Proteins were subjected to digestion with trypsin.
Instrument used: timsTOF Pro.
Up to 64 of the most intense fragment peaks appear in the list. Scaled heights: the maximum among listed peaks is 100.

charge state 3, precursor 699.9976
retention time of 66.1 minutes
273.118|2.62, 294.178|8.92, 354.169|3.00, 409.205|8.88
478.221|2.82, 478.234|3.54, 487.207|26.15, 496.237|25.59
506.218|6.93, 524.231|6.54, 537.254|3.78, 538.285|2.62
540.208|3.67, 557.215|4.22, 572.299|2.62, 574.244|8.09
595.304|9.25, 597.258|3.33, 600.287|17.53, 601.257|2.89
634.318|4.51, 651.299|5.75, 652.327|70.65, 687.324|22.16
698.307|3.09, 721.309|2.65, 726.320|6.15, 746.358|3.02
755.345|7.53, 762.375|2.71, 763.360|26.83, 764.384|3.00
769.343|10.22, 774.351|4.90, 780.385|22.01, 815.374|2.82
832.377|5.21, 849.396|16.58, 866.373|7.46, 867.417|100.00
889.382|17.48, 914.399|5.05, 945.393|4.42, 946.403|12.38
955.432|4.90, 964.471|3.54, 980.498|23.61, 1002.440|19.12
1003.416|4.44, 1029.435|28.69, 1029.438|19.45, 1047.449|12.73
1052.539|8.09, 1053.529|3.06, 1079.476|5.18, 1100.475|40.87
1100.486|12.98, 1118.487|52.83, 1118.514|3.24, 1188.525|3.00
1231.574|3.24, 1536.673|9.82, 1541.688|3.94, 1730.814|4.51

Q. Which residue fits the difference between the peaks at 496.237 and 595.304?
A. Between the peaks lies a gap of 99.067, matching valine (V), for which the residue mass is 99.068.

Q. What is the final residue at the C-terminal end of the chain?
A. The residue is lysine (K).

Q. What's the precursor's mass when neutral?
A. 2096.971 Da [(m/z − 1.00728) × 3].

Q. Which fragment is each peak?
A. 294.178 is y2 | 409.205 is y3 | 496.237 is y4 | 595.304 is y5 | 652.327 is y6 | 780.385 is y7 | 867.417 is y8 | 980.498 is y9 | 487.207 is b3 | 600.287 is b4 | 687.324 is b5 | 774.351 is b6 | 889.382 is b7 | 946.403 is b8 | 1047.449 is b9 | 524.231 is b9++ | 1118.487 is b10 | 1231.574 is b11 | 478.234 is y4-H2O | 634.318 is y6-H2O | 762.375 is y7-H2O | 763.360 is y7-NH3 | 849.396 is y8-H2O | 1730.814 is y17-H2O | 1029.438 is b9-H2O | 1100.475 is b10-H2O | 572.299 is a4 | 746.358 is a6 | 273.118 is internal-SQG

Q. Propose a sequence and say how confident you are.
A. {"YWHLSSDGTALSQGVSDFK": "99%"}

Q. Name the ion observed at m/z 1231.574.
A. The peak at m/z 1231.574 is assigned to b11, which represents the first 11 residues (YWHLSSDGTAL), charge 1+.